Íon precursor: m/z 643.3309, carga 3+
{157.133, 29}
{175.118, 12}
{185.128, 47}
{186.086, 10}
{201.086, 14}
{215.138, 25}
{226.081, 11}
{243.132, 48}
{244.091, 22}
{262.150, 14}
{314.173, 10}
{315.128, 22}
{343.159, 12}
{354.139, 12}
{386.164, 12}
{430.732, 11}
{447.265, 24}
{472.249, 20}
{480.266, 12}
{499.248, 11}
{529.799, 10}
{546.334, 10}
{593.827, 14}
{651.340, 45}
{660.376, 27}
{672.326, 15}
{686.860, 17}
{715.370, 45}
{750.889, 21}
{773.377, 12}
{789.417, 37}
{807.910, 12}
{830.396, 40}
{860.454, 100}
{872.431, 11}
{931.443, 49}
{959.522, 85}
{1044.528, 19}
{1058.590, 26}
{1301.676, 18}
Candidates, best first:
1) IAENAGANGAVVAENVK(+58.01)SR - doubtful, 35%
Observed mass: 1926.971 Da
Fragment annotation: 157.13 (a2), 175.12 (y1), 185.13 (b2), 262.15 (y2), 314.17 (b3), 315.13 (internal-AEN), 343.16 (internal-ENV), 386.16 (internal-AENA), 499.25 (b5), 651.34 (y12++), 686.86 (y13++), 715.37 (y14++), 750.89 (y15++), 773.38 (y6-NH3), 807.91 (y16++), 872.43 (y17++), 1301.68 (y12)

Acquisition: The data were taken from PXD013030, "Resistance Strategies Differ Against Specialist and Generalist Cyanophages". Enzyme used for proteolysis: trypsin. Peptides were fragmented with HCD and the spectra were recorded on Q Exactive.